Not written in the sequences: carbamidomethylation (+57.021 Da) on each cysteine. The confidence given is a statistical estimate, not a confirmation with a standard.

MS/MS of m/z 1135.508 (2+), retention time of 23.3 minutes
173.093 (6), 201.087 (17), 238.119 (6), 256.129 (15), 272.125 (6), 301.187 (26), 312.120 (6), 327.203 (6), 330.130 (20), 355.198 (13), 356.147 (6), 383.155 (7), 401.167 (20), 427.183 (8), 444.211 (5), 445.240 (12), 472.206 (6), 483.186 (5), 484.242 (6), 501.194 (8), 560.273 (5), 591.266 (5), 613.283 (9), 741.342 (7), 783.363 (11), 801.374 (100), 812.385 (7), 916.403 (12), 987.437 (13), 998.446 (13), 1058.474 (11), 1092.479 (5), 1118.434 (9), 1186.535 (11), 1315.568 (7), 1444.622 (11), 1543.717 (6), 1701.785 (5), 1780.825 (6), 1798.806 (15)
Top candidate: AEEAAPSAVEEGAAADPGSDGSPGK
Assignment confidence: 99%
Close rivals: n/a
PTMs: none; Monoisotopic mass: 2268.9982 Da; Explained intensity: 82%; Bonds covered: 14 of 24; Protein: Alpha-adducin (ADD1, P35611); Position in protein: 689-713; Species: Homo sapiens
Matched peaks: a2 (173.093), b2 (201.087), internal APS-18 (238.119), internal APS (256.129), internal EAA (272.125), y3 (301.187), b3-18 (312.120), b3 (330.130), internal PSAV (355.198), b4-18 (383.155), b4 (401.167), a5 (444.211), y5 (445.240), b5 (472.206), internal PSAVE (484.242), internal PGSDGS (501.194), y6 (560.273), internal PSAVEE (613.283), y9-18 (783.363), y9 (801.374), y10 (916.403), y11 (987.437), y12 (1058.474), y14 (1186.535), y15 (1315.568), y16 (1444.622), y20 (1798.806)

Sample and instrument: Origin (species): Homo sapiens. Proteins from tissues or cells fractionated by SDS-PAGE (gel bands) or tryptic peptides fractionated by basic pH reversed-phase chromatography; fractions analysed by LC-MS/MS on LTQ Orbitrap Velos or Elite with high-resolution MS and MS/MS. How were the ions fragmented? By HCD.